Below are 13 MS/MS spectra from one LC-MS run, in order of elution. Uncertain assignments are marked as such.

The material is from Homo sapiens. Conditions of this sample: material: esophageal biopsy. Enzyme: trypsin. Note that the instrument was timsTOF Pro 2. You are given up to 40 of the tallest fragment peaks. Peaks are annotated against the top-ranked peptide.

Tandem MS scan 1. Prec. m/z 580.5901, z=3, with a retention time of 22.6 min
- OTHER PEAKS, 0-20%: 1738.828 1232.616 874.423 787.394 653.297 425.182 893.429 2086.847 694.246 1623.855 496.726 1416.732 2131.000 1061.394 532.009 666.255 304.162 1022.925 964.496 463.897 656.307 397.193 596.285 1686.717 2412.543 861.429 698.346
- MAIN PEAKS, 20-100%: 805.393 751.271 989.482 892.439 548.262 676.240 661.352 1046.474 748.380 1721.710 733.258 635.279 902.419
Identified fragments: 805.393 y8+ | 751.271 b7+ | 989.482 y10+ | 892.439 y9+ | 548.262 y5+ | 676.240 b6-H2O+ | 661.352 y6+ | 748.380 y7+ | 733.258 b7-H2O+ | 874.423 y9-H2O+ | 787.394 y8-H2O+ | 653.297 b7-H3PO4+ | 694.246 b6+ | 1061.394 b11-H2O+ | 666.255 a6+ | 596.285 b6-H3PO4+
Best hit: DARS[Phospho]PSGPSGSLENGTK (fairly high)
Matched intensity: 63%; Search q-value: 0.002; Protein's organism: Homo sapiens; Precursor neutral mass: 1738.748 Da

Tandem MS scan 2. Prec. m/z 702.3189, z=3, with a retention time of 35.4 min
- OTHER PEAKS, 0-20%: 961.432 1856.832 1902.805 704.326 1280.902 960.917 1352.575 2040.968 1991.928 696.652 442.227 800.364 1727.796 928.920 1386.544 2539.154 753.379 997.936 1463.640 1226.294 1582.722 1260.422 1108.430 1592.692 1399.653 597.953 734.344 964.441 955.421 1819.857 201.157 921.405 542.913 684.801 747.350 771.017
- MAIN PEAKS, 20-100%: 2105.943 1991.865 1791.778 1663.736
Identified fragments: 1991.865 y16+ | 1791.778 y14+ | 1663.736 y13+ | 1856.832 y15-CH4SO+ | 1902.805 y15-H2O+ | 960.917 y15++ | 1352.575 b11+ | 696.652 p-NH3+++ | 442.227 b4+ | 1727.796 y14-CH4SO+ | 928.920 y15-CH4SO++ | 753.379 y6+ | 1463.640 y11+ | 1592.692 y12+ | 1399.653 y11-CH4SO+
Best hit: LAEQAERYDEM[Oxidation]VESM[Dioxidation]KK (very low)
Precursor neutral mass: 2103.935 Da

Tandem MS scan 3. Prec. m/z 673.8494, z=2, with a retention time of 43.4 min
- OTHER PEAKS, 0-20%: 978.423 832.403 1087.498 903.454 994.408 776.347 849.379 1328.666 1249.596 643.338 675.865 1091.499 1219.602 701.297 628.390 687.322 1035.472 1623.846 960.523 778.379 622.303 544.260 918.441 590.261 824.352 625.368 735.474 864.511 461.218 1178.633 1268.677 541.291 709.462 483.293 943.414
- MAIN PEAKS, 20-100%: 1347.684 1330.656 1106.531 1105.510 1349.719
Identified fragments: 1105.510 y9+ | 832.403 y7+ | 1087.498 y9-H2O+ | 903.454 y8+ | 701.297 y6-H2O+ | 628.390 b5+ | 544.260 y9-H2O++
Best hit: KIW[Oxidation]ALEEENAK (low)
Precursor neutral mass: 1345.684 Da

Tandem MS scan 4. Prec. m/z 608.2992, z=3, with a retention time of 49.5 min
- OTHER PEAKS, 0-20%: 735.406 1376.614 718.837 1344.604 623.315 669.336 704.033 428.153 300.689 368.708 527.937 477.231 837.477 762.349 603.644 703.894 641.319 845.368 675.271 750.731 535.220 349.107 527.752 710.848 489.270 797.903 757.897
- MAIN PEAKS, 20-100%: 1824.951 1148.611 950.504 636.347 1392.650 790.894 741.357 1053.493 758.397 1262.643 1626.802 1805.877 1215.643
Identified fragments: 1148.611 y10+ | 950.504 y8+ | 636.347 y5+ | 1392.650 y12-H2O+ | 790.894 y14++ | 741.357 y13++ | 735.406 y6+ | 623.315 y11-H2O++ | 675.271 b6+ | 489.270 y4+
Best hit: NQVAM[Oxidation]N[Deamidated]PTNTVFDAKR (medium)
Precursor neutral mass: 1821.876 Da

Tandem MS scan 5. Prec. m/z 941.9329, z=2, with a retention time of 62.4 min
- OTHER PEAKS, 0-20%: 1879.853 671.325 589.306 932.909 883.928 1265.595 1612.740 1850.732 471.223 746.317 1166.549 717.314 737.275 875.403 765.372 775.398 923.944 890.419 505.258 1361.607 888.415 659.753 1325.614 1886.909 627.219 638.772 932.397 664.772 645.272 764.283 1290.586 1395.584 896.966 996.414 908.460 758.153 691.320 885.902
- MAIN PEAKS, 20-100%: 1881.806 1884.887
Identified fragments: 589.306 y5+ | 932.909 p-H2O++ | 1265.595 y11+ | 471.223 b5+ | 1166.549 y10+ | 717.314 b7+ | 875.403 y16-H2O++ | 775.398 y7+ | 890.419 y8+ | 1395.584 y12-NH3+
Best hit: N[Deamidated]GVQAM[Oxidation]VEFDSVQSAQR (low); NGVQ[Deamidated]AM[Oxidation]VEFDSVQSAQR (very low)
Protein's organism: Homo sapiens; Precursor neutral mass: 1881.851 Da

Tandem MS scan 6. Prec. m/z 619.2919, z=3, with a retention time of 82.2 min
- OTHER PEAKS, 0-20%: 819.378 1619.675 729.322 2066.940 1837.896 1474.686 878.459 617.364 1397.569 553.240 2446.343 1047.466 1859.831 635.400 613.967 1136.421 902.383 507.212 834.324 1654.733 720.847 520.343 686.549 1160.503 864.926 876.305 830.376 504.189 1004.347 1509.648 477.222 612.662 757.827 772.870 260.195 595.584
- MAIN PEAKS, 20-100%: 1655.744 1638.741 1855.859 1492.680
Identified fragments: 1655.744 y13+ | 1855.859 p+ | 1492.680 y12+ | 878.459 y7+ | 617.364 y5-NH3+ | 520.343 y4+ | 1160.503 y9-H2O+ | 260.195 y2+
Best hit: SIYGEKFEDENFILK with an aluminium ion in place of three protons (+23.958 Da) (unlocalised) (low)
Precursor neutral mass: 1854.854 Da

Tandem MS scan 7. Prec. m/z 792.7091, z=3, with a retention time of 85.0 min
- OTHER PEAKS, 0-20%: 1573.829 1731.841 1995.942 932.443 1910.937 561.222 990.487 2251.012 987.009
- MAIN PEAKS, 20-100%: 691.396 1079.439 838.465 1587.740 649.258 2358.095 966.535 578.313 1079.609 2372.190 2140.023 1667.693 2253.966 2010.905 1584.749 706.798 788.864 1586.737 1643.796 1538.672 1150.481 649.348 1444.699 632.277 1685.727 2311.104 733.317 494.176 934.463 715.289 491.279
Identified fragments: 691.396 y7+ | 1079.439 b10+ | 838.465 y8+ | 966.535 y9+ | 578.313 y6+ | 1079.609 y10+ | 1667.693 b15-H2O+ | 1538.672 b14+ | 1150.481 b11+ | 649.348 y12++ | 1685.727 b15+ | 491.279 y5+
Best hit: VAMQDATAQM[Dioxidation]AM[Oxidation]LQFISSGLSK (very low); VAM[Dioxidation]QDATAQMAM[Oxidation]LQFISSGLSK (very low)
Precursor neutral mass: 2375.105 Da

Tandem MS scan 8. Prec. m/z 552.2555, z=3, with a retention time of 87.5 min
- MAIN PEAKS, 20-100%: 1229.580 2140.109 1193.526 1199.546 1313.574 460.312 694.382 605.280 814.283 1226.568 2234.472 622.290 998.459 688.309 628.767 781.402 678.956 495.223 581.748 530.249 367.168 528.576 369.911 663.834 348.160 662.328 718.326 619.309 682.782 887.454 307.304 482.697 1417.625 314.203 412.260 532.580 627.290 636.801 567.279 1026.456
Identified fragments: 460.312 y4+ | 694.382 y6+ | 781.402 y7+ | 528.576 y13+++
Best hit: AFYPEEISSM[Oxidation]VLTK, carrying an aluminium ion in place of three protons (+23.958 Da) at an undetermined site (low)
Precursor neutral mass: 1653.745 Da

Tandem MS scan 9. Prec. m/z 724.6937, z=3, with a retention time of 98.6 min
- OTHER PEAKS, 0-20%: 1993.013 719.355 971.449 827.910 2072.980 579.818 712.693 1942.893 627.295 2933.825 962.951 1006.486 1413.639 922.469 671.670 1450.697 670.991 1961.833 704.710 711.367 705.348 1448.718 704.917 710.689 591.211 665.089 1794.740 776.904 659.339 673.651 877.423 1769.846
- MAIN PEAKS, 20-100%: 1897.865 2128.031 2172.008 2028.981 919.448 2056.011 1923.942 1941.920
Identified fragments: 2056.011 y19-NH3+ | 1941.920 b18+ | 971.449 b18++ | 2072.980 y19+ | 962.951 b18-NH3++ | 1413.639 b13+
Best hit: VGEFSGANKEKLEATINELV, carrying an aluminium ion in place of three protons (+23.958 Da) at an undetermined site (very low)
Precursor neutral mass: 2171.059 Da

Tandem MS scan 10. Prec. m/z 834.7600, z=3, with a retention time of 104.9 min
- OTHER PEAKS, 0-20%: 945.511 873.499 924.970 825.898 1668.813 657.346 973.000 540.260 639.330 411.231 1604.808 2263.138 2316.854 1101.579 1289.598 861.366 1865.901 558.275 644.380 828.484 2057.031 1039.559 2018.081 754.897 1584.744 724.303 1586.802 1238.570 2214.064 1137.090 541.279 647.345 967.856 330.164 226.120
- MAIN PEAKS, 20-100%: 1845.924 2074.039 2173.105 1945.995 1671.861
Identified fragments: 1845.924 y16+ | 2074.039 y18+ | 2173.105 y19+ | 1668.813 b15-H2O+ | 657.346 b6+ | 973.000 y17++ | 540.260 b5-H2O+ | 639.330 b6-H2O+ | 1101.579 y10+ | 558.275 b5+ | 330.164 b3+
Best hit: ETVVEVPQVTW[Trp->Kynurenin]EDIGGLEDVKR (very low)
Precursor neutral mass: 2501.258 Da

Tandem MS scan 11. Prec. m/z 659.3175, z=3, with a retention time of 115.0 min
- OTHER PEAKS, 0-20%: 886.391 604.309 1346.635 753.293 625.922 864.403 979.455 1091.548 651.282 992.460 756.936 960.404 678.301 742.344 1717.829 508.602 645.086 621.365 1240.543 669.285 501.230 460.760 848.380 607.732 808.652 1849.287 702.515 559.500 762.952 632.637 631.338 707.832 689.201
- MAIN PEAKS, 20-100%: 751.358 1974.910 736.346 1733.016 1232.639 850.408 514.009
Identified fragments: 850.408 y7+ | 604.309 y5-NH3+ | 1091.548 y9+ | 651.282 y11++ | 742.344 y13-H2O++ | 707.832 y12++
Best hit: VFEVSLADLQNDEVAFR and an aluminium ion in place of three protons (+23.958 Da), position not fixed by the fragments (low)
Precursor neutral mass: 1974.931 Da

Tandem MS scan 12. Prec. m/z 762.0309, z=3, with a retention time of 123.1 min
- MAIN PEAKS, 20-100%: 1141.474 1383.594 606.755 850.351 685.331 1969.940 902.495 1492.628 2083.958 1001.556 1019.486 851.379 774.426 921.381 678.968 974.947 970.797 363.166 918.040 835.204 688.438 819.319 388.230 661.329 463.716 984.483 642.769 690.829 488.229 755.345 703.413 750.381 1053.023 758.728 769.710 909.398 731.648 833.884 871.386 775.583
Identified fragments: 1141.474 b11+ | 850.351 b8+ | 1969.940 y20+ | 902.495 y9+ | 2083.958 y21+ | 1001.556 y10+ | 774.426 y8+ | 921.381 b9+ | 363.166 int(AYGA)
Best hit: SINPDEAVAYGAAVQAAILSGDK plus an aluminium ion in place of three protons (+23.958 Da), site not determined (low)
Precursor neutral mass: 2283.071 Da

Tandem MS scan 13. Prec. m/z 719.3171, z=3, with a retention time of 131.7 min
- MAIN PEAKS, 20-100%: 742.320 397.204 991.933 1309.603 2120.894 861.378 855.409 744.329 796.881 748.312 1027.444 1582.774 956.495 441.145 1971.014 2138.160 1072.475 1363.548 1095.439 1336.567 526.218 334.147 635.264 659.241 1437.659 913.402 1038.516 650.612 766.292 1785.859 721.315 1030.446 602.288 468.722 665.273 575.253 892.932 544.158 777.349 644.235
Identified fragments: 742.320 y6+ | 397.204 y3+ | 861.378 y15++ | 855.409 y7+ | 796.881 y14++ | 1095.439 y9+ | 635.264 b6+
Best hit: TAFDEAIAELDTLSEESYK with an aluminium ion in place of three protons (+23.958 Da) (unlocalised) (low)
Precursor neutral mass: 2154.929 Da